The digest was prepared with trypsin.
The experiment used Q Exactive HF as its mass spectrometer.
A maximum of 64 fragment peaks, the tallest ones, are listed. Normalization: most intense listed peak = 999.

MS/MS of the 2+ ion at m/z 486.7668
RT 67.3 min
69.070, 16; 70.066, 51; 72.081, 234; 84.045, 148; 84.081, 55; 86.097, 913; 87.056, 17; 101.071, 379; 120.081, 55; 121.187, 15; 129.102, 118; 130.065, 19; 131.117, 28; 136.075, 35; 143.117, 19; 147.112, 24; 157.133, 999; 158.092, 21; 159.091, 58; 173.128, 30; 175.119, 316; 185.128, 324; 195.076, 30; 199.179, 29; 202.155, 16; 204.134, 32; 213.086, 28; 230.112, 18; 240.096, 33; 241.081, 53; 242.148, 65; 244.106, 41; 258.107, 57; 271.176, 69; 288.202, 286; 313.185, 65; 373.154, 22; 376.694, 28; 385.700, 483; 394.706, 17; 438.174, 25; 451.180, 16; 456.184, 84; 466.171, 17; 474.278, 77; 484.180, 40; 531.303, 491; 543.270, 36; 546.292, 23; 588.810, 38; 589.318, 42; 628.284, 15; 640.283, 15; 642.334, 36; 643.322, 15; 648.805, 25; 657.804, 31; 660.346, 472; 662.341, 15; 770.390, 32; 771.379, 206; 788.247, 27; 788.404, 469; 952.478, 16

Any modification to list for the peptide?
No, none to report.

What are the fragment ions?
  175.119 y1
  288.202 y2
  474.278 y3
  531.303 y4
  660.346 y5
  788.404 y6
  394.706 y6^2
  185.128 b2
  313.185 b3
  158.092 y1-17
  271.176 y2-17
  642.334 y5-18
  643.322 y5-17
  770.390 y6-18
  771.379 y6-17
  385.700 y6-18^2
  157.133 a2
  230.112 internal QE-28
  240.096 internal QE-18
  242.148 internal LQ
  244.106 internal GW
  258.107 internal QE
  84.045 immonium E-18
  86.097 immonium L/I
  101.071 immonium Q
  159.091 immonium W

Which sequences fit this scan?
ALQEGWIR - almost certain

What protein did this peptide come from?
2-hydroxyacid dehydrogenase (BATR1942_15240, A0ABN3ZEP6), residues 251 to 258.